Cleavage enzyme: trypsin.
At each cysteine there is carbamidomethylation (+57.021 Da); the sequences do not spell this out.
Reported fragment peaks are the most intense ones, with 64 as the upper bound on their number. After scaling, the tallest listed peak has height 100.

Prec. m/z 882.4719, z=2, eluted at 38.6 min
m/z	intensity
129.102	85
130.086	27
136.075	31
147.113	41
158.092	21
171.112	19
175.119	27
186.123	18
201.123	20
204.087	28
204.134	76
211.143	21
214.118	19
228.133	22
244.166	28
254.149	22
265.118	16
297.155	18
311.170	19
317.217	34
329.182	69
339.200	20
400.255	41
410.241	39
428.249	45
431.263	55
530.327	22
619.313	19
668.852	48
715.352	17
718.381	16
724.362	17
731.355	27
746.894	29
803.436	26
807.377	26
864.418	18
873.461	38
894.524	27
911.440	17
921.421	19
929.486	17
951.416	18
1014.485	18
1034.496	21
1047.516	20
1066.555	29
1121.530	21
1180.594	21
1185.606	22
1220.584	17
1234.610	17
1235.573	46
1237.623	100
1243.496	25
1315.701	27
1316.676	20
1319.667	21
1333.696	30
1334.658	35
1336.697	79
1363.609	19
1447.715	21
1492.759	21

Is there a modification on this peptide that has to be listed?
No modification to report.

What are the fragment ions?
147.113 (y1+); 204.134 (y2+); 317.217 (y3+); 431.263 (y4+); 530.327 (y5+); 894.524 (y8+); 1066.555 (y10+); 1180.594 (y11+); 1237.623 (y12+); 619.313 (y12++); 1336.697 (y13+); 668.852 (y13++); 718.381 (y14++); 1492.759 (y15+); 746.894 (y15++); 803.436 (y16++); 329.182 (b4+); 428.249 (b5+); 1121.530 (b12+); 1234.610 (b13+); 1333.696 (b14+); 1447.715 (b15+); 724.362 (b15++); 129.102 (y1-H2O+); 130.086 (y1-NH3+); 186.123 (y2-H2O+); 1220.584 (y12-NH3+); 1319.667 (y13-NH3+); 254.149 (b3-H2O+); 311.170 (b4-H2O+); 410.241 (b5-H2O+); 1316.676 (b14-NH3+); 715.352 (b15-H2O++); 244.166 (a3+); 400.255 (a5+); 873.461 (p-H2O++); 171.112 (int(IG)); 201.123 (int(SI)); 214.118 (int(VN)); 228.133 (int(NL))

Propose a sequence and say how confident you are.
ASIGVVGNGDHNLVNIGK
Estimated confidence: 99%

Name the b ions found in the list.
b4, b5, b12, b13, b14 and b15.

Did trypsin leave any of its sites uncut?
The peptide contains none.

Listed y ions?
y1, y2, y3, y4, y5, y8, y10, y11, y12, y13, y14, y15 and y16.

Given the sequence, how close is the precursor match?
Error in ppm: -1.9 (calculated m/z 882.4736).